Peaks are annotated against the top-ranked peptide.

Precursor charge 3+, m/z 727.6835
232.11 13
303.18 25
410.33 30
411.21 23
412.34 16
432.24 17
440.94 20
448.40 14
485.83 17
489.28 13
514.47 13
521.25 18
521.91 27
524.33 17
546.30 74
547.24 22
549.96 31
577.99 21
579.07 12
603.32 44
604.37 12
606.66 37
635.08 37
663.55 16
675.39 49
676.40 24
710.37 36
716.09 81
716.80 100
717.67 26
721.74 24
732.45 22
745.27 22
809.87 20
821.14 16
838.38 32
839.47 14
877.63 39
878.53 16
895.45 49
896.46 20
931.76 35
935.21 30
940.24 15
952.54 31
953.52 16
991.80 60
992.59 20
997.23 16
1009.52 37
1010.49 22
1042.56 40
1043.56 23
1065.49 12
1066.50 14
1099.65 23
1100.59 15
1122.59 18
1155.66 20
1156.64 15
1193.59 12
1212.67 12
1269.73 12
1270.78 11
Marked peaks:
232.11: y_2 +GR
303.18: y_3 +A
432.24: y_4 +E
546.30: y_5 +N
732.45: y_6 +E[+57.0215]
895.45: y_7 +Y
448.40: y_7^2
1009.52: y_8 +N
1122.59: y_9 +L
1193.59: y_10 +A
821.14: y_13^2 +YHF
877.63: y_14^2 +L
935.21: y_15^2 +D
991.80: y_16^2 +L
940.24: b_15^2
410.33: b_4-18
524.33: b_5-17
521.25: b_9-18^2
577.99: b_10-18^2
635.08: b_11-18^2
721.74: prec-18^3
547.24: y_5+i
896.46: y_7+i
1010.49: y_8+i
Ranking: {"QALDLYHFALNYE[+57.0215]NEAGR": "doubtful", "QALDLYHFALNYENE[+57.0215]AGR": "doubtful"}
The fragments leave the site open.

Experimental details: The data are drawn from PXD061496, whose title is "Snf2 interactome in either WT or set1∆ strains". Derived from Saccharomyces cerevisiae. Sample conditions: material: Snf2-GFP affinity purification; extract: GFP nanobody pull-down, in-gel trypsin digest. The digesting enzyme was trypsin. The peptides were measured on Orbitrap Fusion. Expect fragment mass errors of up to 0.5 m/z.